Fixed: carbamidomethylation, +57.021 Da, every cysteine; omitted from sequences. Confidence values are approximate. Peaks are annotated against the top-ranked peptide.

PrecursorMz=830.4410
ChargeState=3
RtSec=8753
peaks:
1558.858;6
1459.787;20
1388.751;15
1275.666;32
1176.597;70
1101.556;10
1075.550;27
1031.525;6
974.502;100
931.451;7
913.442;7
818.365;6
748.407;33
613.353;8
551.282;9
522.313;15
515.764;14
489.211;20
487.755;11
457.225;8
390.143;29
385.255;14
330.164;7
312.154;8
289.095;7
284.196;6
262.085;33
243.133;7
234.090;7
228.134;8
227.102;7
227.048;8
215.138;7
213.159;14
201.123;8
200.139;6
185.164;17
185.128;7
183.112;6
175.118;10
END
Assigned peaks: y1 175.12, internal-SL-H2O 183.11, internal-AL 185.13, internal-VI-CO 185.16, internal-QV-CO 200.14, internal-SL 201.12, internal-VI 213.16, internal-IE-CO 215.14, internal-PE 227.10, internal-QV 228.13, a2 234.09, internal-IE 243.13, b2 262.09, internal-LVA 284.20, internal-CQ 289.10, internal-IES-H2O 312.15, internal-IES 330.16, y3 385.26, b3 390.14, y8++ 487.76, b4 489.21, y4 522.31, y6 748.41, b7 818.37, b8-H2O 913.44, b8 931.45, y8 974.50, y9 1075.55, b10 1101.56, y10 1176.60, y11 1275.67, y12 1388.75, y13 1459.79, y14 1558.86
Peptide call: TCQVIESLVALVTTPEPEHPLR (99%)
Theoretical neutral mass: 2488.2996 Da
Precursor mass error: +0.6 ppm
Share of listed intensity explained: 92%
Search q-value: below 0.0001
Organism: Sparus aurata
Precursor neutral mass: 2488.301 Da
Stretches of unproven order: T1-C2, I5-S7, P15-E16, P17-E18, P20-L21

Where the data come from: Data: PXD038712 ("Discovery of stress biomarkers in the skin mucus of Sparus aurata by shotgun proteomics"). Species of origin: Sparus aurata. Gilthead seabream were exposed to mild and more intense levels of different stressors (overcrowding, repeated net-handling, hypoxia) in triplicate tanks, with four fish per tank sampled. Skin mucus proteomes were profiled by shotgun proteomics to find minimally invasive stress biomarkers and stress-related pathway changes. Conditions of this sample: material: skin mucus; treatment: hypoxia. Cleaved with trypsin. Instrument = Q Exactive.